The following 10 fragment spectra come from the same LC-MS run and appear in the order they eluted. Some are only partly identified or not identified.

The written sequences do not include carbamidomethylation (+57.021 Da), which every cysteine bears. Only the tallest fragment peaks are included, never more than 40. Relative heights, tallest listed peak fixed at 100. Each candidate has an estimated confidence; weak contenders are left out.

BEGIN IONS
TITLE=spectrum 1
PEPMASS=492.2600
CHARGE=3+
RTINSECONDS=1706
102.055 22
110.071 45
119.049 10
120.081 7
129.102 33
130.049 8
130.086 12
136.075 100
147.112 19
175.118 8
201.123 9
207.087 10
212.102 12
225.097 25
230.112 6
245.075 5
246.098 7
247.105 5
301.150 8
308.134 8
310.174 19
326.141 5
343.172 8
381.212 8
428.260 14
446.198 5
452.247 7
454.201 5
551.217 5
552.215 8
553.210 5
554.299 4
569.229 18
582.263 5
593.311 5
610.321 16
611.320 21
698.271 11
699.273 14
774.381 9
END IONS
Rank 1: VEEEVKEKVEEK (confidence 50%) or something unlisted (confidence 50%)
Fragment matches: 147.11 = y1 | 381.21 = y6++ | 129.10 = y1-H2O | 130.09 = y1-NH3 | 201.12 = a2 | 102.06 = immonium E
Looks chimeric with: HSTQDEYGTAAYK [z=3] - 225.10 = b2 | 310.17 = y2 | 452.25 = y4 | 569.23 = b5 | 610.32 = y6 | 698.27 = b6

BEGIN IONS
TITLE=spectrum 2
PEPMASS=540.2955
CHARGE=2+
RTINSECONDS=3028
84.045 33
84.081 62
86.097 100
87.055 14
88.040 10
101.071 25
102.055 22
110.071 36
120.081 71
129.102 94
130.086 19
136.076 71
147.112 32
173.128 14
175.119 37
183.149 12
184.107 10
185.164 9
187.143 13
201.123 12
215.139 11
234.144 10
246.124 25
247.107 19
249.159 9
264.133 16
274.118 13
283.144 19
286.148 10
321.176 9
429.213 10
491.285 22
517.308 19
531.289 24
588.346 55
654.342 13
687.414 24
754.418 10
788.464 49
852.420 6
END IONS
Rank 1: QYTVATLQR (confidence 95%)
Fragment matches: 175.12 = y1 | 517.31 = y4 | 588.35 = y5 | 687.41 = y6 | 788.46 = y7 | 286.15 = y2-NH3 | 274.12 = b2-H2O | 101.07 = a1 | 264.13 = a2 | 531.29 = precursor-H2O++ | 173.13 = TV-CO internal | 187.14 = TL-CO internal | 201.12 = TV internal | 215.14 = TL internal | 84.05 = immonium Q-NH3 | 86.10 = immonium L/I | 136.08 = immonium Y

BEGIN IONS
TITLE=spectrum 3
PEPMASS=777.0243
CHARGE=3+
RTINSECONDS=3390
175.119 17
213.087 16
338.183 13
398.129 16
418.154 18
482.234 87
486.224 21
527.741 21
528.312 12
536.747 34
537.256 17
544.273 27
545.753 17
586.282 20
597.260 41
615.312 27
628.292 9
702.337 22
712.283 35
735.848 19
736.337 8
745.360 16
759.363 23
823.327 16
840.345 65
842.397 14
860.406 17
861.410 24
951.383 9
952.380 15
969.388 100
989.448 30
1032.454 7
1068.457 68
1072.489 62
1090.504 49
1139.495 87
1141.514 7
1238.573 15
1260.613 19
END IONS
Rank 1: none found

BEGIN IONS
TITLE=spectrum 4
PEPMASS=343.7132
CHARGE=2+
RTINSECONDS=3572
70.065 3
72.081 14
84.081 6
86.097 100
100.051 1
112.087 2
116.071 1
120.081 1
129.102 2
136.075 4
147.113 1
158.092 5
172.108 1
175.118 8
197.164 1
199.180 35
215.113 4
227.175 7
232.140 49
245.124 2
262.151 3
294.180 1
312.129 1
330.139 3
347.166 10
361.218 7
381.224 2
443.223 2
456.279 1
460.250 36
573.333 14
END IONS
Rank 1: unassigned

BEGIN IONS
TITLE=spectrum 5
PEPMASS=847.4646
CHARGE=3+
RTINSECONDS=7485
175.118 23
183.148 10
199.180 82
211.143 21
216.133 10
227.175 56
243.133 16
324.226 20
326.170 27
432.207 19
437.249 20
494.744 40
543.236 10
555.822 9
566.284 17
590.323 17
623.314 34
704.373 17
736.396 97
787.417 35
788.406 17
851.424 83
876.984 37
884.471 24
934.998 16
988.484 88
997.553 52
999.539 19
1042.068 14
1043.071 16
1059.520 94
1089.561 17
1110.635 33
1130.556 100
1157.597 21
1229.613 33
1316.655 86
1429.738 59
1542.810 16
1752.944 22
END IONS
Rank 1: unidentified

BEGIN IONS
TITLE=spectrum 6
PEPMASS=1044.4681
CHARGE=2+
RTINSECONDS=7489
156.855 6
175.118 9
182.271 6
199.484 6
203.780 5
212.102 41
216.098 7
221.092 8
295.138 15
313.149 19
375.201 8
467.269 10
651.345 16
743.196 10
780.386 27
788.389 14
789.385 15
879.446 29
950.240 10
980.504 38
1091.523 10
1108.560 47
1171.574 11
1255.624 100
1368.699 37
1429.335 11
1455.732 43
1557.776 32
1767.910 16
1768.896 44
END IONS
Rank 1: none found
Part of the spectrum fits: YGVPNTSLFQTVELYEAR [z=2] - 175.12 = y1 | 221.09 = b2 | 375.20 = y3 | 651.35 = y5 | 780.39 = y6 | 980.50 = y8 | 1108.56 = y9 | 1255.62 = y10

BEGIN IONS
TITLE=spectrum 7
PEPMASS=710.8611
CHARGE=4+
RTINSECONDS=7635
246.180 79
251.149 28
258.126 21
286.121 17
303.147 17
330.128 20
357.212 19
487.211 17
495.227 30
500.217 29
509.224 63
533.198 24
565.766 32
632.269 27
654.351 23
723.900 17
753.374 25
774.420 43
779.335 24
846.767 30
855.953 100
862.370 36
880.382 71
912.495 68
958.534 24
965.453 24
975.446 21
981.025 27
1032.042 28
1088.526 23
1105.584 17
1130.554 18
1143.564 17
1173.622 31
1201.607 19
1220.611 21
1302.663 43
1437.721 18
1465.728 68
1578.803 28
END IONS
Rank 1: no peptide assigned

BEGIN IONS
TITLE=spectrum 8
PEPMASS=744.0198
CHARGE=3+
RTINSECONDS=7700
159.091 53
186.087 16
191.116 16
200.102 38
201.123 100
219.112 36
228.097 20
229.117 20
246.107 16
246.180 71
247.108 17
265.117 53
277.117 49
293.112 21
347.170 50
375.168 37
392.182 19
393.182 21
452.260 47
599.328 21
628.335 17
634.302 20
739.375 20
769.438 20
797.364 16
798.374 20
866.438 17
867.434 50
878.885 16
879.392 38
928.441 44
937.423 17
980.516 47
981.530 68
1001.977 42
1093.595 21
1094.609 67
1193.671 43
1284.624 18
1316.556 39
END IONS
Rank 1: DINPYVDEWEAEGIFPAHK (confidence 90%)
Fragment matches: 452.26 = y4 | 599.33 = y5 | 769.44 = y7 | 1284.62 = y11 | 229.12 = b2 | 634.30 = y11-NH3++ | 201.12 = a2 | 375.17 = NPY internal | 159.09 = immonium W

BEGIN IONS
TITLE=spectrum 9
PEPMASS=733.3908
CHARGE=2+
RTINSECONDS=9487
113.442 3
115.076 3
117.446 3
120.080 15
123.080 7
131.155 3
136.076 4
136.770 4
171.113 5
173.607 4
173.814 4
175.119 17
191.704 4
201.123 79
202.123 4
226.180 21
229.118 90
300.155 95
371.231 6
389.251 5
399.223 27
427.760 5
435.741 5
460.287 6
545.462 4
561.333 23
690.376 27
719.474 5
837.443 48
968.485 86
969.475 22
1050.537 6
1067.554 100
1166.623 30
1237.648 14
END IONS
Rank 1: unknown

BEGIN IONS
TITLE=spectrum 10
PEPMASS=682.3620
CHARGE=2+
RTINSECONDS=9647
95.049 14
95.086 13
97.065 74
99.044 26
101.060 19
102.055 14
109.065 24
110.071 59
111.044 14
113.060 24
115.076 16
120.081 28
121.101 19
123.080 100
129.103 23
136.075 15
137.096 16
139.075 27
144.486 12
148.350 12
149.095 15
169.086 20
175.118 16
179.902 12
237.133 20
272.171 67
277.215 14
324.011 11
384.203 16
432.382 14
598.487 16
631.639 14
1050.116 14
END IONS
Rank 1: unassigned

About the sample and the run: Species of origin: Mytilus edulis. Recorded for this sample: material: digestive gland mitochondria; extract: phosphoprotein enrichment; treatment: normoxic control. The protein sample was treated with trypsin for digestion. The instrument used was Q Exactive.